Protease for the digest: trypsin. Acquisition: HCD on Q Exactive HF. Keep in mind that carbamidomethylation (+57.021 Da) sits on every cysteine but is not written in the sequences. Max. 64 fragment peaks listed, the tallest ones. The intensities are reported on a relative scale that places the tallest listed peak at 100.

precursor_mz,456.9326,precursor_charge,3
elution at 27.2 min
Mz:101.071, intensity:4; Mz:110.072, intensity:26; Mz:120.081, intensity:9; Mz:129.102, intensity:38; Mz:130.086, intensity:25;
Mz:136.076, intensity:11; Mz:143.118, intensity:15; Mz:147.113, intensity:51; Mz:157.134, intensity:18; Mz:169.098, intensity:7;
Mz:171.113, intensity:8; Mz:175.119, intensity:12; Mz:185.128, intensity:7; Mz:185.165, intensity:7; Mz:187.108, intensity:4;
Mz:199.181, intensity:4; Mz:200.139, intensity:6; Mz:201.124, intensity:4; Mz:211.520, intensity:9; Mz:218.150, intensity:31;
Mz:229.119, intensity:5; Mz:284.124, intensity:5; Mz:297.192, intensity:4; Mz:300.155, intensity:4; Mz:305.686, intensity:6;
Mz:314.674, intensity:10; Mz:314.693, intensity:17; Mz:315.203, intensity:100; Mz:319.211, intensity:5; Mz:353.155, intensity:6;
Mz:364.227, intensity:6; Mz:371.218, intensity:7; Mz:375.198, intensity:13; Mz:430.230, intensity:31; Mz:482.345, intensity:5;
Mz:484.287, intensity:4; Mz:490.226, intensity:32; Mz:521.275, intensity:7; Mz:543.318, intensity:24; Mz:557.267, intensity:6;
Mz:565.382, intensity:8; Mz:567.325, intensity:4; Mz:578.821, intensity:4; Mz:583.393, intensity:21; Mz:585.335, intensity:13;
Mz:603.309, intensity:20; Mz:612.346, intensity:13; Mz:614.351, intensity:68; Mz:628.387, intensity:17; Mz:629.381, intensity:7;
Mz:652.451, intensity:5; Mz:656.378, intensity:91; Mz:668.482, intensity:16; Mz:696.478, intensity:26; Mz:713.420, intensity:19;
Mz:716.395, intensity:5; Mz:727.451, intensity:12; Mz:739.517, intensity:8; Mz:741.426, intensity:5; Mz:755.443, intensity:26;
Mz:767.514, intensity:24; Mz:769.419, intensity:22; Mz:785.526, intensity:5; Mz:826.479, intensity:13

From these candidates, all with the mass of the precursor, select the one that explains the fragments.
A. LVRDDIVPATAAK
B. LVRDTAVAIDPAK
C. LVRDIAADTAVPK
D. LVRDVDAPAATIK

LVRDTAVAIDPAK, candidate B.

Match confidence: 0.99
Ion assignments:
y1-18: 129.102
y1-17: 130.086
internal AV-28: 143.118
y1: 147.113
internal AI-28: 157.134
internal PA: 169.098
internal AV: 171.113
internal AI: 185.128
a2: 185.165
y2-18: 200.139
y2-17: 201.124
y2: 218.150
internal ID: 229.119
internal DPA: 284.124
y3-18: 297.192
internal AID: 300.155
y3: 315.203
y4: 430.230
b4: 484.287
y5: 543.318
b5-18: 567.325
y11^2+: 578.821
b5: 585.335
y6: 614.351
b6: 656.378
y7: 713.420
a7: 727.451
b7: 755.443
b8: 826.479